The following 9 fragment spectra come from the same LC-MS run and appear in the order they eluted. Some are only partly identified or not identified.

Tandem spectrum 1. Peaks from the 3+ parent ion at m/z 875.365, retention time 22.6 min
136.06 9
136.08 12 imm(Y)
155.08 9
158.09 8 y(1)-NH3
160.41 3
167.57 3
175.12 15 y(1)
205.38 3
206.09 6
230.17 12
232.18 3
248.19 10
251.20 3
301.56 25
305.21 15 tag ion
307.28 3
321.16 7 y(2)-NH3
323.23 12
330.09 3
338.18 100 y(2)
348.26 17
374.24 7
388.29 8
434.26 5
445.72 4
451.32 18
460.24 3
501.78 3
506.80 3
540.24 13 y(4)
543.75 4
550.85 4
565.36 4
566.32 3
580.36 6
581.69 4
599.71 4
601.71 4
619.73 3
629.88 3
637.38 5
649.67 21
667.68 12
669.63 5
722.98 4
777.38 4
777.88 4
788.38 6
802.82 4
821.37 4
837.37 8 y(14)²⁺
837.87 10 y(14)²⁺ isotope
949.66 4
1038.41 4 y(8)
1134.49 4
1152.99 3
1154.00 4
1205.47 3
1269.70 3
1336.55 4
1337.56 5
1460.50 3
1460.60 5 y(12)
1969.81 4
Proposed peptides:
1. (tmtpro)-S(ph)M(ox)ESN(deam)GRPSTHYYGDSDYR at M+1, 75%

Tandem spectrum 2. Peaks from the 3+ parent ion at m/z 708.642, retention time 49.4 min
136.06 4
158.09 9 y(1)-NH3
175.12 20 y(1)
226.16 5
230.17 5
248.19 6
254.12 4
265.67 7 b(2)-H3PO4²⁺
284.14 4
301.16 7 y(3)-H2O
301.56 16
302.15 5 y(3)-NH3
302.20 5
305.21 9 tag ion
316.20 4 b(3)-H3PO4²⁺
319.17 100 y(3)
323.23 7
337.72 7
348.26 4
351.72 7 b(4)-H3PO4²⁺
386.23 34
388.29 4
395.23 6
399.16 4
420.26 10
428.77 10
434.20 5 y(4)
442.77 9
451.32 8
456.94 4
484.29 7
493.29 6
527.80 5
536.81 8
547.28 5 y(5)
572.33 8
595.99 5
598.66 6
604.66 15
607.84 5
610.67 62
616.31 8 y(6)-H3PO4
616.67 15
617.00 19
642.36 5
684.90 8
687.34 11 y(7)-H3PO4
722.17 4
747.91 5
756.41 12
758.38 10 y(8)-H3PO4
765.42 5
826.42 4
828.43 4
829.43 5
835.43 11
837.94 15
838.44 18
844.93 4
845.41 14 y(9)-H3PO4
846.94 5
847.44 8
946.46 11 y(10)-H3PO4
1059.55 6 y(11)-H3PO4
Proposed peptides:
1. (tmtpro)-S(ph)RTAS(ph)LTSAAS(ph)IDGSR, 75%
2. (tmtpro)-S(ph)RTASLT(ph)SAAS(ph)IDGSR, 15%
3. (tmtpro)-SRT(ph)AS(ph)LTSAAS(ph)IDGSR, 5%

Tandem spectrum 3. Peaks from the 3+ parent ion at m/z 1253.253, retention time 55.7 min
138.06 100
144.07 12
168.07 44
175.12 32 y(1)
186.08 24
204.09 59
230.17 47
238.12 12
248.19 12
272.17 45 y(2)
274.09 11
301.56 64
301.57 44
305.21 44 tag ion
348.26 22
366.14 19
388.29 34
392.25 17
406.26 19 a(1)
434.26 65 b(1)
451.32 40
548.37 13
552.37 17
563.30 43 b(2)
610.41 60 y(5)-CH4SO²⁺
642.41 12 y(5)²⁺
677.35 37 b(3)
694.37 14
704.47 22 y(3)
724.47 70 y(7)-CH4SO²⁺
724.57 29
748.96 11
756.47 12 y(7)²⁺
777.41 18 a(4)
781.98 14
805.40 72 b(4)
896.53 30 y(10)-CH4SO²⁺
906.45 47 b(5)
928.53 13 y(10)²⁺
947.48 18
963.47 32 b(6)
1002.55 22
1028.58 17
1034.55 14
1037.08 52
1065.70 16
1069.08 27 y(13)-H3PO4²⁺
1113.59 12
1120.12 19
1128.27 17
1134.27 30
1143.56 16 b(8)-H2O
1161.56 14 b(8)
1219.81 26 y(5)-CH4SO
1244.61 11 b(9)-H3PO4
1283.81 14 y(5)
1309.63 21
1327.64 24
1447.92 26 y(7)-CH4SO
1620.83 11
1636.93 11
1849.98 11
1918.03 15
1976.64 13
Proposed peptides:
1. (tmtpro)-EENQTGPTT(ph)T(ph)PS(ph)DTQDLDM(ox)K(tmtpro)K(tmtpro)PR, 60%
2. (tmtpro)-EENQTGPT(ph)TT(ph)PS(ph)DTQDLDM(ox)K(tmtpro)K(tmtpro)PR, 30%

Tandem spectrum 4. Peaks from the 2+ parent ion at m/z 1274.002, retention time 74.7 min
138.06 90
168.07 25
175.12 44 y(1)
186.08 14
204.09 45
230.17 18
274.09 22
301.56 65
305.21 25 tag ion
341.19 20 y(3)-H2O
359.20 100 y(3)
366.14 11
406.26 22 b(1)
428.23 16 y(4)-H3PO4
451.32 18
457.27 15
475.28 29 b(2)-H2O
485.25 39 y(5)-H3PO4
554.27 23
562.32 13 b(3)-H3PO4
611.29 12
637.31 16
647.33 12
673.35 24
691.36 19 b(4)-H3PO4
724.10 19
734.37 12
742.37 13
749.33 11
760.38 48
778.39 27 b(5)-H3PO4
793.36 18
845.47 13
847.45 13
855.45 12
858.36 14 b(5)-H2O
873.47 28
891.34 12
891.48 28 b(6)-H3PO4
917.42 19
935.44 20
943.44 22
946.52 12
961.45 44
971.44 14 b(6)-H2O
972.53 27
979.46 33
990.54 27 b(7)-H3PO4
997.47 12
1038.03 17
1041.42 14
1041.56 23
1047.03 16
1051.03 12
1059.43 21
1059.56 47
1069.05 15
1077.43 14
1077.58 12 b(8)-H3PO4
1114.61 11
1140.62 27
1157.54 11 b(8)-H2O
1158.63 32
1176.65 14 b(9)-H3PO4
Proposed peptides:
1. (tmtpro)-TSS(ph)ESIVSVPAS(ph)S(ph)TSGS(ph)PSR, 95%

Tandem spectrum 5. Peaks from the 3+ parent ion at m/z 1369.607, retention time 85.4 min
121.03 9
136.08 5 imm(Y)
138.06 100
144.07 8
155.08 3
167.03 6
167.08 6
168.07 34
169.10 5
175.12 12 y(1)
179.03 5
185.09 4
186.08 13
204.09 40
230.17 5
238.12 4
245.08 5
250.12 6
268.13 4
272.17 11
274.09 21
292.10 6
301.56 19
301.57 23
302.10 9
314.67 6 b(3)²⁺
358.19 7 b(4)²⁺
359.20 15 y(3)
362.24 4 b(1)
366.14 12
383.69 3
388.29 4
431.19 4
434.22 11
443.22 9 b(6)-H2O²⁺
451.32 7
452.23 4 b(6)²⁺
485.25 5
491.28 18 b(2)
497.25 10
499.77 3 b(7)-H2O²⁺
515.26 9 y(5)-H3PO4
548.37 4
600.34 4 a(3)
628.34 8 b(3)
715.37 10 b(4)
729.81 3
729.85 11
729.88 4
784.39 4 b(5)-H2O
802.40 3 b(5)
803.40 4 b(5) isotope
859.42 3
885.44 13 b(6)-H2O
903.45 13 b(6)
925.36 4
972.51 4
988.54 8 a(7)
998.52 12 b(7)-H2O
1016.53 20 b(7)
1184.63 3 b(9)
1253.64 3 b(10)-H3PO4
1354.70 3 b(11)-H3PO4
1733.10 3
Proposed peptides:
1. (tmtpro)-GEHSSTLPAS(ph)TPSYTSGTSPTSLSSLEEDSDSS(ph)PSR at M+1, 35%
2. (tmtpro)-GEHSSTLPAST(ph)PSYTSGTSPTSLSSLEEDSDS(ph)SPSR at M+1, 10%
3. (tmtpro)-GEHSSTLPASTPSYTSGTS(ph)PTSLSSLEEDSDS(ph)SPSR at M+1, 10%

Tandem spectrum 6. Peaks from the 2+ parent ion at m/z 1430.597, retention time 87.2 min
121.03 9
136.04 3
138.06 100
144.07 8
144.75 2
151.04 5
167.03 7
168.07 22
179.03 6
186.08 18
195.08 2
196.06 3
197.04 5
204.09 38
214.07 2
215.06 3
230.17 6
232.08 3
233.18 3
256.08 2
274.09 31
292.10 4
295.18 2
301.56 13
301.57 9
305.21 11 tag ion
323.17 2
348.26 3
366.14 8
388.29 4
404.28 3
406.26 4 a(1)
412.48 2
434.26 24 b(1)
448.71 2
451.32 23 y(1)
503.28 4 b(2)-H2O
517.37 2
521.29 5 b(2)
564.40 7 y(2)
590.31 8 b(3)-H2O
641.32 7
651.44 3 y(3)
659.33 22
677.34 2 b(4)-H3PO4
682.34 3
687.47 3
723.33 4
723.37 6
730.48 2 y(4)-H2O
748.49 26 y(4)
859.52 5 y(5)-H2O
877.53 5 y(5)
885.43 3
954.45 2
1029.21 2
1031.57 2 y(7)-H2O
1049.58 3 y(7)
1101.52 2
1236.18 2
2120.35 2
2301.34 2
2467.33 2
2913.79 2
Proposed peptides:
1. (tmtpro)-ESSS(ph)PES(ph)FGT(ph)EEGDEPSLK(tmtpro), 45%
2. (tmtpro)-ESS(ph)SPES(ph)FGT(ph)EEGDEPSLK(tmtpro), 25%
3. (tmtpro)-ESS(ph)S(ph)PESFGT(ph)EEGDEPSLK(tmtpro), 10%
4. (tmtpro)-ESS(ph)S(ph)PES(ph)FGTEEGDEPSLK(tmtpro), 5%

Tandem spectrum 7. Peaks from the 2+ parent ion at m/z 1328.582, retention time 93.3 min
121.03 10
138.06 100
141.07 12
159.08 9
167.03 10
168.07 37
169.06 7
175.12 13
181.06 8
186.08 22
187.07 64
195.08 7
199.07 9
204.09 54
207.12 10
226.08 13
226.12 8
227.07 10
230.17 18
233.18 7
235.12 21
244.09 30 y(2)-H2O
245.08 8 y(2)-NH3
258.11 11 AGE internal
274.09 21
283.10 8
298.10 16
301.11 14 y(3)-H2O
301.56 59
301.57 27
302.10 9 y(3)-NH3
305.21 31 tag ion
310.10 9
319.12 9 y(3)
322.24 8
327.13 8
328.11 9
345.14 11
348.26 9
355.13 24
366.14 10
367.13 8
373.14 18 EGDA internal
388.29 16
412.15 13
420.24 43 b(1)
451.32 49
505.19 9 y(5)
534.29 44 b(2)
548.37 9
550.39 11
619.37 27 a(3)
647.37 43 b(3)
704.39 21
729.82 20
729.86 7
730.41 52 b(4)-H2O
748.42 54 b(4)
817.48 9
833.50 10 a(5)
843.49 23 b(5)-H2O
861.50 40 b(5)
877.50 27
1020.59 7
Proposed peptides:
1. (tmtpro)-DNLTLWTSENQGDEGDAGEGEN at M+1, 85%

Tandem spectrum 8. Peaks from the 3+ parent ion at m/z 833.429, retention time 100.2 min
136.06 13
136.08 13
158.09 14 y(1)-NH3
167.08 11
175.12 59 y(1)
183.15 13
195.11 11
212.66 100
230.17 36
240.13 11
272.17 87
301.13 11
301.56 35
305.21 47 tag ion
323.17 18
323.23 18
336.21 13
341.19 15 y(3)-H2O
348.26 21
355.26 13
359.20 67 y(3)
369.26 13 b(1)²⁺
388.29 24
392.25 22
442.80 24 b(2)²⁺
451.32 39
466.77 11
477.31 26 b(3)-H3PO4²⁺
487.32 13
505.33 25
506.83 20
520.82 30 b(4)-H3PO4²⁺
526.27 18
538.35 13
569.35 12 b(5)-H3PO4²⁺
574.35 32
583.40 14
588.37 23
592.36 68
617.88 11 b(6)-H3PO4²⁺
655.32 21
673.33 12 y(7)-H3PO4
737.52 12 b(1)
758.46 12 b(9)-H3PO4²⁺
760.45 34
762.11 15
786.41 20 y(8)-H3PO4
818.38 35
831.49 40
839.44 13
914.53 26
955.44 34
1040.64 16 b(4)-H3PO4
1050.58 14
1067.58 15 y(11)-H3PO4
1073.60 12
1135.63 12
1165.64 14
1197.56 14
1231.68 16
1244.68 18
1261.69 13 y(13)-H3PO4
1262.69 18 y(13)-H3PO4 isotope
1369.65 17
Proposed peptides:
1. (tmtpro)-K(tmtpro)FS(ph)SPPPLAIGTSS(ph)PSR at M+1, 60%
2. (tmtpro)-K(tmtpro)FSS(ph)PPPLAIGTSS(ph)PSR at M+1, 20%
3. (tmtpro)-K(tmtpro)FS(ph)SPPPLAIGTS(ph)SPSR at M+1, 5%
4. (tmtpro)-K(tmtpro)FS(ph)SPPPLAIGT(ph)SSPSR at M+1, 5%

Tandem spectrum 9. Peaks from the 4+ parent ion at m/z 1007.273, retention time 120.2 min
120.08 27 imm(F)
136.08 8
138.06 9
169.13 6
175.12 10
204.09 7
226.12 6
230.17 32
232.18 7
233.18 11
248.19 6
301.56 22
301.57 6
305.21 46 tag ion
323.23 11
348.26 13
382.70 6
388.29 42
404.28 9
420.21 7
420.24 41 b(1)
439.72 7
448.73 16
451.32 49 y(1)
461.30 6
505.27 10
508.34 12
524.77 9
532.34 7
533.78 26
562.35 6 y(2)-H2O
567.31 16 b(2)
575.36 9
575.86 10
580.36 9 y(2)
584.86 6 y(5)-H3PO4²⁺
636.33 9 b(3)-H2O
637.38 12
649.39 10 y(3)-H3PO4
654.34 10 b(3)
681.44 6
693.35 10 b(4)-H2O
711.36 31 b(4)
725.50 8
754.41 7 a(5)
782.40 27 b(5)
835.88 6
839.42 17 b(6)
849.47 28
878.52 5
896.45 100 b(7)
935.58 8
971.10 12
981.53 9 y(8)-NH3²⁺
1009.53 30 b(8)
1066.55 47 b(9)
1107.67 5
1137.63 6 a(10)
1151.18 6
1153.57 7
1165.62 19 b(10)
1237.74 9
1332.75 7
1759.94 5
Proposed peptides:
1. (tmtpro)-DFSGAGGIGVFSESSSVASK(tmtpro)LS(ph)SK(tmtpro)S(ph)EK(tmtpro) at M+1, 20%
2. (tmtpro)-DFSGAGGIGVFSESSSVAS(ph)K(tmtpro)LSSK(tmtpro)S(ph)EK(tmtpro) at M+1, 10%
3. (tmtpro)-DFSGAGGIGVFSESSS(ph)VASK(tmtpro)LSSK(tmtpro)S(ph)EK(tmtpro) at M+1, 10%
4. (tmtpro)-DFSGAGGIGVFSES(ph)SSVASK(tmtpro)LSSK(tmtpro)S(ph)EK(tmtpro) at M+1, 10%

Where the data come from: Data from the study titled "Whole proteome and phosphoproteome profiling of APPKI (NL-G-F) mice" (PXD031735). Organism(s): Mus musculus. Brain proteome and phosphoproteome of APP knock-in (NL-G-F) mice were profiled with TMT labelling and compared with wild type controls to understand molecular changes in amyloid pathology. Sample conditions: material: brain. The peptides come from proteins digested with trypsin. Mass spectrometer Q Exactive HF, fragmentation HCD.